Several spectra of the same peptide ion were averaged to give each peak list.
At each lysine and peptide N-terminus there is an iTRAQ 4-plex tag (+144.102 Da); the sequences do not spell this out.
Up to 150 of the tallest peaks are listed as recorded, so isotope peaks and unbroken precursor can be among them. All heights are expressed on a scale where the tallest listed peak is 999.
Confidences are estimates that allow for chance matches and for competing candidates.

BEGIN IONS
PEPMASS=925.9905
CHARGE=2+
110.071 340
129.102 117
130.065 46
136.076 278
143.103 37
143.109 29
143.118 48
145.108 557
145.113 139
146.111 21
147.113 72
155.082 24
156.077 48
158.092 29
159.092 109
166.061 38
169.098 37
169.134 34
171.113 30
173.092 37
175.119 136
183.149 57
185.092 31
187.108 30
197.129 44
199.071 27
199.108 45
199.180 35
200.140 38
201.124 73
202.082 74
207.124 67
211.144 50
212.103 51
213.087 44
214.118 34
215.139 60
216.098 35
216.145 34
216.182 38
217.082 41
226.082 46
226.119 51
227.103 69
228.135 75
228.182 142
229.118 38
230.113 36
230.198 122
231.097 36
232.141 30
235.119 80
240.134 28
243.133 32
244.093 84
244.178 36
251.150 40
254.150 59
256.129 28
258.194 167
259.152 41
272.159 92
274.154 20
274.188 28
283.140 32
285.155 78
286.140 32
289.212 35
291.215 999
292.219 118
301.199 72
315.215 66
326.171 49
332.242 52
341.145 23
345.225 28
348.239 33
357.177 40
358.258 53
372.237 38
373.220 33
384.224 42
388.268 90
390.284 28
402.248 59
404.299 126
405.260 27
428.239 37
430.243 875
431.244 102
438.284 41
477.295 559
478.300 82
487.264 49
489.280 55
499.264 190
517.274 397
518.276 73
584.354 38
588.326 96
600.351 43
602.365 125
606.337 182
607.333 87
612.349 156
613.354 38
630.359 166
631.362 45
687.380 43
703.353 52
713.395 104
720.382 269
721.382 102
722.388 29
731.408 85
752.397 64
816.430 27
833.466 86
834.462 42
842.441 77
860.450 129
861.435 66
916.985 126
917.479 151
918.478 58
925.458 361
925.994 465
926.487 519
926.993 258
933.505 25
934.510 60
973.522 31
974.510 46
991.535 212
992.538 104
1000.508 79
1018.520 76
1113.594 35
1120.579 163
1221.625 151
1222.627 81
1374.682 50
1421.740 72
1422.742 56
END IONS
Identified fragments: 291.215: y1; 430.243: b3; 477.295: y2; 145.108: tag ion; 926.487: precursor++ isotope; 925.994: precursor++; 517.274: b4; 720.382: y4; 926.993: precursor++ 2nd isotope; 991.535: y7; 499.264: b4-H2O; 606.337: y3; 258.194: b1; 630.359: b5; 1120.579: y8; 612.349: b5-H2O; 917.479: precursor-H2O++ isotope; 1221.625: y9; 860.450: b7; 916.985: precursor-H2O++; 602.365: a5; 230.198: a1; 292.219: y1 isotope; 159.092: imm W; 713.395: b6-H2O; 992.538: y7 isotope; 721.382: y4 isotope; 431.244: b3 isotope; 588.326: y3-H2O; 272.159: int(GTI); 607.333: y3 isotope; 833.466: y5; 731.408: b6; 244.093: int(NE); 478.300: y2 isotope; 1222.627: y9 isotope; 1000.508: b9-H2O; 842.441: b7-H2O; 1018.520: b9; 228.135: int(IN); 201.124: int(SI); 518.276: b4 isotope; 1421.740: y11; 315.215: b2; 215.139: int(IT); 934.510: y6; 254.150: int(GTI-H2O); 402.248: a3; 1422.742: y11 isotope; 489.280: a4; 703.353: y4-NH3; 1374.682: b12; 487.264: y7-H2O++; 226.082: int(NE-H2O); 974.510: y7-NH3; 631.362: b5 isotope; 197.129: int(IT-H2O); 213.087: int(TE-H2O); 834.462: y5 isotope; 357.177: int(INE); 200.140: int(IN-CO); 613.354: b5-H2O isotope; 231.097: int(TE); 1113.594: b10-H2O; 216.098: int(NE-CO); 973.522: y7-H2O; 722.388: y4 2nd isotope; 274.188: y1-NH3; 146.111: tag ion isotope
Best candidate: LGDSITEGTINEWK
Reliability: very high, 99%
Lower-ranked matches: n/a
PTMs: only the fixed ones | Formula: C76[13C]6H131N19[15N]2O27 | Explained intensity: 69% | Bonds covered: 13 of 13

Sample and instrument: The sample was obtained from Plasmodium falciparum. Fragmentation type: HCD.